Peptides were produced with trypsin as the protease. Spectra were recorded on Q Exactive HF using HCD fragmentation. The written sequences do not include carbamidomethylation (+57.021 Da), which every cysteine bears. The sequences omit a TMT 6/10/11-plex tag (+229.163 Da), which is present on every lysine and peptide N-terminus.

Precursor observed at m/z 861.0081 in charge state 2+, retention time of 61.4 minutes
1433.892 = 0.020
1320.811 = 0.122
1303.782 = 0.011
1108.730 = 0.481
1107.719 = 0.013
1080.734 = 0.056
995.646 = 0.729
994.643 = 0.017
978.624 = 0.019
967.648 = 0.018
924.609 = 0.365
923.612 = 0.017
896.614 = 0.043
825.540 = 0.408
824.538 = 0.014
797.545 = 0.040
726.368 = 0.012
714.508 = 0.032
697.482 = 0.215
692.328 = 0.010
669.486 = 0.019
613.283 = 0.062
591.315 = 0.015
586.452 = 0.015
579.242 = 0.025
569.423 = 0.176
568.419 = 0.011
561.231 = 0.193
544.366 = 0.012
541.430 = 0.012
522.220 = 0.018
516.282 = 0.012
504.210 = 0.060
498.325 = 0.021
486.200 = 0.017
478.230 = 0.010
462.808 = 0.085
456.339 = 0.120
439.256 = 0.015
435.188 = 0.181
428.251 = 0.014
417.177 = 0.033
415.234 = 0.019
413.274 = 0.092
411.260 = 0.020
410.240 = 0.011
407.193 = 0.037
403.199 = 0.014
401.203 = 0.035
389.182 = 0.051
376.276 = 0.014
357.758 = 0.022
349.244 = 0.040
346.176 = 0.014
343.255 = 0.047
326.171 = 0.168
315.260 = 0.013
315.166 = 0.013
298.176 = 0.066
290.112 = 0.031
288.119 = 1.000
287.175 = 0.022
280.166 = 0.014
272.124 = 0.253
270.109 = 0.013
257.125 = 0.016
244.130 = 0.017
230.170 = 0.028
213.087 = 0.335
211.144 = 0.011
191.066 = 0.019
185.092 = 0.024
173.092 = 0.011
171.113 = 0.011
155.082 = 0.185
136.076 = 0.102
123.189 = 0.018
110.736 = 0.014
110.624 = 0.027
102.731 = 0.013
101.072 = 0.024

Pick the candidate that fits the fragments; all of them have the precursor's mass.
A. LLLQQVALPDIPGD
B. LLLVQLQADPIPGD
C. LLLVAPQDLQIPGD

The answer is A. Ion matches (b and y): 15 for A, 10 for B and 8 for C.

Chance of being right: 99%
Ion assignments: 101.072 Q immonium | 155.082 PG internal | 171.113 VA internal | 185.092 PD-CO internal | 191.066 y(2) | 211.144 LP internal | 213.087 PD internal | 230.170 tag ion | 257.125 QQ internal | 270.109 y(3)-H2O | 288.119 y(3) | 315.260 a(1) | 326.171 LPD internal | 343.255 b(1) | 401.203 y(4) | 439.256 LPDI internal | 456.339 b(2) | 541.430 a(3) | 569.423 b(3) | 613.283 y(6) | 669.486 a(4) | 697.482 b(4) | 726.368 y(7) | 797.545 a(5) | 825.540 b(5) | 896.614 a(6) | 924.609 b(6) | 967.648 a(7) | 978.624 b(7)-NH3 | 995.646 b(7) | 1080.734 a(8) | 1108.730 b(8) | 1303.782 b(10)-NH3 | 1320.811 b(10) | 1433.892 b(11)